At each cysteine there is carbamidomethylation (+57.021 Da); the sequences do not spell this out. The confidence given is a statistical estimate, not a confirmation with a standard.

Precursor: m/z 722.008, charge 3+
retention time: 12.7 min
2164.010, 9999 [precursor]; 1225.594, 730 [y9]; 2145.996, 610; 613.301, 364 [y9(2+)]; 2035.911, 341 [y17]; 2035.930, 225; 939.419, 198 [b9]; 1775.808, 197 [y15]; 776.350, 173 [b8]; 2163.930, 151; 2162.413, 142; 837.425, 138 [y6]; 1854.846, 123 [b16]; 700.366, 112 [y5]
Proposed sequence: KPYTGN[Deamidated]GGYPQYHYNIYK
Match confidence: likely
Observed mass: 2163.002 Da

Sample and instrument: The specimen is from Akkermansia muciniphila ATCC BAA-835. Cleavage enzyme: trypsin. Acquisition instrument: timsTOF Pro.